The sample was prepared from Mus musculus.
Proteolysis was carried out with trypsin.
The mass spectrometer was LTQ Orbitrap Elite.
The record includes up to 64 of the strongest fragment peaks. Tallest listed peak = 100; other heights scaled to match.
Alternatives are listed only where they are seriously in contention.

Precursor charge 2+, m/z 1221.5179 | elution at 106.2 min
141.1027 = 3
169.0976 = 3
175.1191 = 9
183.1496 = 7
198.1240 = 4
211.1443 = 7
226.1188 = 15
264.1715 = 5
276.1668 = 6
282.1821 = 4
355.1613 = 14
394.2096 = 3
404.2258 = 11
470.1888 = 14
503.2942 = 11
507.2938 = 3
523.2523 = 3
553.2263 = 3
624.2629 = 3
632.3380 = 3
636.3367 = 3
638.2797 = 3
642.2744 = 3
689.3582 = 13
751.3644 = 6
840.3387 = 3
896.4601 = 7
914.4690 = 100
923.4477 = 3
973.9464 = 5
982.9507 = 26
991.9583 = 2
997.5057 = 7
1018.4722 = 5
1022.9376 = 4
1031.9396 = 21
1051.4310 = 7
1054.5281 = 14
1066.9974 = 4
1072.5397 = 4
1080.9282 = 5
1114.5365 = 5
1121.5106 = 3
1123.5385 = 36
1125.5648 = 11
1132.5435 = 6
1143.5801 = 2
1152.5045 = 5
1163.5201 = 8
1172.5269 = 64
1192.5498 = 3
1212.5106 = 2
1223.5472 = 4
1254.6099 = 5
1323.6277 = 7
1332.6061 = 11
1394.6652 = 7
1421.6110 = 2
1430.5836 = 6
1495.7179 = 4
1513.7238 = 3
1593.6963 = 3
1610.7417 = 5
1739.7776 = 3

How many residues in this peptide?
Peptide length = 22 residues.

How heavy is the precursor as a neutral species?
2441.021 Da, calculated as (m/z − 1.00728) × 2.

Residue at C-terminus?
Arginine, i.e. R.

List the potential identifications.
LPAPQEDTAS[Phospho]EAGT[Phospho]PQGEVQTR
Match probability: 95%
Other contenders: -

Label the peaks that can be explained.
141.1027 int(PA-CO), 169.0976 int(PA), 175.1191 y1, 183.1496 a2, 198.1240 int(PQ-CO), 211.1443 b2, 226.1188 int(PQ), 264.1715 b3-H2O, 276.1668 y2, 282.1821 b3, 355.1613 int(PQE), 394.2096 int(PAPQ), 404.2258 y3, 470.1888 int(PQED), 503.2942 y4, 507.2938 b5, 523.2523 int(PAPQE), 632.3380 y5, 636.3367 b6, 638.2797 int(PAPQED), 642.2744 int(PQEDTA), 689.3582 y6, 751.3644 b7, 896.4601 y8-H2O, 914.4690 y8, 923.4477 b9, 997.5057 y9-H3PO4, 1031.9396 y19-H3PO4++, 1054.5281 y10-H3PO4, 1080.9282 y19++, 1121.5106 b11-H3PO4, 1125.5648 y11-H3PO4, 1152.5045 y10, 1172.5269 p-H3PO4++, 1192.5498 b12-H3PO4, 1212.5106 p-H2O++, 1223.5472 y11, 1254.6099 y12-H3PO4, 1421.6110 y13-H3PO4, 1430.5836 b14-H3PO4, 1593.6963 y15-H3PO4

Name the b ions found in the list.
b2, b3, b5, b6, b7 and b9.